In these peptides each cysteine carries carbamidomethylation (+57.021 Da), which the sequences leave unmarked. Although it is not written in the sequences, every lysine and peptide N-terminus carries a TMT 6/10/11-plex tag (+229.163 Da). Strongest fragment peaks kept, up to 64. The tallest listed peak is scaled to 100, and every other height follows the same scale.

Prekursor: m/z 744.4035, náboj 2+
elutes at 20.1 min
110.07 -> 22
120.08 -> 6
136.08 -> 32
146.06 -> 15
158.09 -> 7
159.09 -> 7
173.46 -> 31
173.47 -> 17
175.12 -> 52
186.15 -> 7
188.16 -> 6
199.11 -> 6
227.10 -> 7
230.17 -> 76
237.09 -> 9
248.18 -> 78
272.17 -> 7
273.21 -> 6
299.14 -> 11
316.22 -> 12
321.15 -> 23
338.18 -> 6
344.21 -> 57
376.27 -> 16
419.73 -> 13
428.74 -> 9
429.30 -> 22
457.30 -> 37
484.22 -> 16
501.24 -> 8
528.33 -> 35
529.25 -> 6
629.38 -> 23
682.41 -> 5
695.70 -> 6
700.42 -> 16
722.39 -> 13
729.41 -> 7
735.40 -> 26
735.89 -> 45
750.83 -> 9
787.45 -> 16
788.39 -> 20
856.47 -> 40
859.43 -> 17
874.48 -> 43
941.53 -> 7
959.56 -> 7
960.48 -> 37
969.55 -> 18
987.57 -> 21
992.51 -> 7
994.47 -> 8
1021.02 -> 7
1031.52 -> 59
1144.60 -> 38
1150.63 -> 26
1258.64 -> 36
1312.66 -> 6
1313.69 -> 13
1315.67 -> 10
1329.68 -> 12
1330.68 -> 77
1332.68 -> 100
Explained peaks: 175.12 [y1], 338.18 [y2], 501.24 [y3], 788.39 [y6], 859.43 [y7], 960.48 [y8], 1031.52 [y9], 1144.60 [y10], 344.21 [b1], 457.30 [b2], 528.33 [b3], 629.38 [b4], 700.42 [b5], 787.45 [b6], 874.48 [b7], 987.57 [b8], 1150.63 [b9], 1313.69 [b10], 158.09 [y1-NH3], 321.15 [y2-NH3], 484.22 [y3-NH3], 682.41 [b5-H2O], 856.47 [b7-H2O], 969.55 [b8-H2O], 316.22 [a1], 429.30 [a2], 959.56 [a8], 735.40 [parent-H2O^2+], 735.89 [parent-NH3^2+], 136.08 [imm Y], 230.17 [cleaved tag]
First choice: NLATASSIYYR [99%]
Calculated mass: 1486.7983 Da | Mass error: -3.9 ppm | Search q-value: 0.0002 | Protein match: Nucleoporin NUP120 (NUP120, G0S0E7) | Measured neutral mass: 1486.792 Da

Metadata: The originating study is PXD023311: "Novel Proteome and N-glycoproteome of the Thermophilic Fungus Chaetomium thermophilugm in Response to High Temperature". Sample species: Thermochaetoides thermophila. Sample details: strain: CGMCC 3.17990; material: mycelium; medium: CCM medium; time: 3 days growth; temperature: 30, 50 and 55 °C mixed in one TMT set; fraction: 9. The sample was digested using trypsin. MS instrument: Q Exactive Plus | fragmentation: HCD.